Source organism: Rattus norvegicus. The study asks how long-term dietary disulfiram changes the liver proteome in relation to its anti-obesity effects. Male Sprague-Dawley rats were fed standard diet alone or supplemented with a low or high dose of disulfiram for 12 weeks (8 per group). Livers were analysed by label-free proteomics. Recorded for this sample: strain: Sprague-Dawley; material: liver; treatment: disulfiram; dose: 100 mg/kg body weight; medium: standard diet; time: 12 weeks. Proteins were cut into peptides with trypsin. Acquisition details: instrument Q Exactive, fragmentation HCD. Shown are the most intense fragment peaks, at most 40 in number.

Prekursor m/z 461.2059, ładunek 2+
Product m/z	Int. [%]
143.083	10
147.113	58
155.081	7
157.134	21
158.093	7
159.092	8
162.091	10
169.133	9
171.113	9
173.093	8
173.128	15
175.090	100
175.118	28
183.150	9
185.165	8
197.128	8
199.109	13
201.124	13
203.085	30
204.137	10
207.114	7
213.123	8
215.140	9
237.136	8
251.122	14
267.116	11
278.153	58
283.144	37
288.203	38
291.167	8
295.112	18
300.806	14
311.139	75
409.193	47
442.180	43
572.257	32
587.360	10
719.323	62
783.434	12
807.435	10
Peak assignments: 147.11 is y1, 278.15 is y2, 409.19 is y3, 572.26 is y4, 719.32 is y5, 203.09 is b2, 175.09 is a2, 267.12 is YM-CO internal, 283.14 is FY-CO internal, 295.11 is YM internal, 311.14 is FY internal, 442.18 is MFY internal
Match: AMFYMMK
Match probability: 99%
PTMs: none
Formula: C42H64N8O9S3
Observed mass: 920.397 Da
Stretches of unproven order: A1-M2